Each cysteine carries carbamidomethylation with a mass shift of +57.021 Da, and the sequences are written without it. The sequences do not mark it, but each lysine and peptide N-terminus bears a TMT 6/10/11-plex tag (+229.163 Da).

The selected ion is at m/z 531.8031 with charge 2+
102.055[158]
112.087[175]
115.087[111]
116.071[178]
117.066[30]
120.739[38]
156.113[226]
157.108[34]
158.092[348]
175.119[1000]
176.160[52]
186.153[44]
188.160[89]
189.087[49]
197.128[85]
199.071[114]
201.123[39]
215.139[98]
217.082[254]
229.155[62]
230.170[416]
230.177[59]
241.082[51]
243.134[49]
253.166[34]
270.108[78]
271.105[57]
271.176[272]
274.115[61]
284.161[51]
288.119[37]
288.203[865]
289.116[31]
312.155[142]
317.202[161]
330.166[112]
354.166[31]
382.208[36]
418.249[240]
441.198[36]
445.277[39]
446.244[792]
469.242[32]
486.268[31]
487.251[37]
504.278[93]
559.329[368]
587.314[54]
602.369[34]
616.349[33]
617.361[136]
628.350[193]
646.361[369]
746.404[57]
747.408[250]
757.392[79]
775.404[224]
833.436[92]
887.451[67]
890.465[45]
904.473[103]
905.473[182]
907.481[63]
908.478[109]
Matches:
* SEISELR, 95%
Calculated mass: 1061.5920 Da | Precursor mass error: -0.3 ppm | Backbone bonds with an ion: 6 of 6 | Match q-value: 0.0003 | Residues the ladder does not order: none
Annotated peaks:
102.055[158] Imm-E
112.087[175] Imm-R-NH3
115.087[111] ?
116.071[178] ?
117.066[30] ?
120.739[38] ?
156.113[226] ?
157.108[34] y1-H2O
158.092[348] y1-NH3
175.119[1000] y1
176.160[52] ?
186.153[44] ?
188.160[89] ?
189.087[49] internal SE-CO
197.128[85] ?
199.071[114] internal SE-H2O
201.123[39] internal IS
215.139[98] internal EI-CO
217.082[254] internal SE
229.155[62] ?
230.170[416] whole tag
230.177[59] ?
241.082[51] ?
243.134[49] internal EI
253.166[34] ?
270.108[78] ?
271.105[57] ?
271.176[272] y2-NH3
274.115[61] ?
284.161[51] ?
288.119[37] ?
288.203[865] y2
289.116[31] ?
312.155[142] internal EIS-H2O
317.202[161] b1
330.166[112] internal EIS
354.166[31] ?
382.208[36] ?
418.249[240] a2
441.198[36] ?
445.277[39] ?
446.244[792] b2
469.242[32] ?
486.268[31] y4-H2O
487.251[37] y4-NH3
504.278[93] y4
559.329[368] b3
587.314[54] ?
602.369[34] ?
616.349[33] ?
617.361[136] y5
628.350[193] b4-H2O
646.361[369] b4
746.404[57] y6
747.408[250] a5
757.392[79] b5-H2O
775.404[224] b5
833.436[92] ?
887.451[67] ?
890.465[45] ?
904.473[103] ?
905.473[182] ?
907.481[63] ?
908.478[109] ?

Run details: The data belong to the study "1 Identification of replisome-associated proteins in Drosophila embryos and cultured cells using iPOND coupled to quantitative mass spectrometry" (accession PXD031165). The analysed material came from Drosophila melanogaster. Conditions of this sample: material: whole embryos; time: 3-5 h after egg laying (post-MZT); extract: iPOND streptavidin pull-down of EdU-labelled nascent chromatin; multiplexed conditions: EdU pulse and thymidine chase replicates. Protease: trypsin. Tandem mass spectra were obtained by HCD.